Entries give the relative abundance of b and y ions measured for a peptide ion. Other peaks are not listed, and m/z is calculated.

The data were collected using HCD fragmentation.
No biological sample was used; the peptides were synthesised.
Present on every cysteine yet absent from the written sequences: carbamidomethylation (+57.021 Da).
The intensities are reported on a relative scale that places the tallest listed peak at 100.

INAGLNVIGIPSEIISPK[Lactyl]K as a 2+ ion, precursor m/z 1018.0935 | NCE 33
147.113: 5 y1; 228.134: 18 b2; 299.171: 6 b3; 347.229: 6 y2
356.193: 22 b4; 444.282: 56 y3; 469.277: 6 b5; 531.314: 44 y4
583.320: 7 b6; 644.398: 12 y5; 682.388: 15 b7; 757.482: 8 y6
795.472: 2 b8; 852.494: 4 b9; 886.524: 3 y7; 965.578: 2 b10
973.556: 3 y8; 1070.609: 100 y9; 1183.693: 10 y10; 1240.715: 68 y11
1353.799: 52 y12; 1452.867: 12 y13; 1566.910: 15 y14; 1679.994: 2 y15
1737.016: 2 y16

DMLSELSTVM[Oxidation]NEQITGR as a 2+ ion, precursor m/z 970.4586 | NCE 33
175.119: 52 y1; 232.140: 31 y2; 247.075: 100 b2; 333.188: 60 y3
360.159: 49 b3; 446.272: 30 y4; 447.191: 20 b4; 574.331: 26 y5
576.233: 19 b5; 689.317: 16 b6; 703.373: 13 y6; 817.416: 39 y7
964.452: 56 y8; 1063.520: 29 y9; 1164.568: 36 y10; 1251.600: 76 y11
1364.684: 28 y12; 1493.726: 6 y13; 1580.758: 16 y14

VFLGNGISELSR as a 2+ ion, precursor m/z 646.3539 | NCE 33
175.119: 23 y1; 247.144: 57 b2; 262.151: 7 y2; 438.233: 4 y8 2+
504.278: 7 y4; 523.285: 2 y10 2+; 591.310: 47 y5; 704.394: 14 y6
761.415: 28 y7; 875.458: 21 y8; 932.480: 100 y9; 1030.557: 2 b10
1045.564: 70 y10; 1192.632: 5 y11

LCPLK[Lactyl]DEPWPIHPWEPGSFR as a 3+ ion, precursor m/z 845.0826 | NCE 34
175.119: 28 y1; 488.238: 6 y8 2+; 556.767: 6 y9 2+; 563.294: 45 y5
661.836: 16 y11 2+; 692.336: 8 y6; 754.875: 4 y12 2+; 803.402: 13 y13 2+
867.923: 3 y14 2+; 878.416: 12 y7; 925.436: 11 y15 2+; 975.468: 100 y8
1025.495: 18 b8; 1112.527: 26 y9; 1130.563: 16 y18 2+; 1225.611: 6 y10
1322.664: 33 y11; 1605.796: 11 y13

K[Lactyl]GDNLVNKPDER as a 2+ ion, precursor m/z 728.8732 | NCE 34
175.119: 55 y1; 258.145: 30 b2; 304.162: 100 y2; 373.172: 16 b3
487.215: 10 b4; 516.241: 57 y4; 600.299: 31 b5; 600.304: 31 y10 2+
644.336: 19 y5; 758.379: 47 y6; 857.448: 56 y7; 970.532: 15 y8
1084.575: 13 y9; 1153.585: 16 b10; 1199.601: 18 y10; 1256.623: 14 y11

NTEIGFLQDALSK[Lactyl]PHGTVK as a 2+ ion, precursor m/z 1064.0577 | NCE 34
147.113: 19 y1; 216.098: 69 b2; 345.140: 23 b3; 404.250: 11 y4
515.246: 12 b5; 541.309: 13 y5; 638.362: 100 y6; 925.510: 25 y8
1038.594: 20 y9; 1109.631: 25 y10; 1224.658: 20 y11; 1465.801: 17 y13
1669.891: 14 y15

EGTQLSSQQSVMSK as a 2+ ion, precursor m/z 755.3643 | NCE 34
147.113: 21 y1; 187.071: 9 b2; 234.145: 37 y2; 288.119: 7 b3
365.185: 50 y3; 416.178: 9 b4; 464.254: 17 y4; 529.262: 6 b5
551.286: 29 y5; 679.344: 17 y6; 807.403: 12 y7; 831.384: 4 b8
894.435: 37 y8; 981.467: 100 y9; 1094.551: 46 y10; 1222.610: 6 y11

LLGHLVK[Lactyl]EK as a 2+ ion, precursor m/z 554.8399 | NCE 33
147.113: 39 y1; 227.175: 21 b2; 276.155: 15 y2; 284.197: 3 b3
413.245: 66 y6 2+; 421.256: 20 b4; 441.756: 90 y7 2+; 476.271: 44 y3
498.298: 58 y8 2+; 534.340: 11 b5; 575.340: 61 y4; 633.408: 7 b6
688.424: 79 y5; 825.483: 14 y6; 833.524: 7 b7; 882.504: 100 y7
962.567: 7 b8; 995.588: 13 y8

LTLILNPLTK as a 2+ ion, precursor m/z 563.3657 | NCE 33
147.113: 5 y1; 215.139: 52 b2; 248.160: 14 y2; 328.223: 15 b3
361.245: 3 y3; 399.758: 2 y7 2+; 441.307: 6 b4; 458.297: 77 y4
572.340: 36 y5; 685.424: 100 y6; 798.508: 76 y7; 911.592: 72 y8
1012.640: 19 y9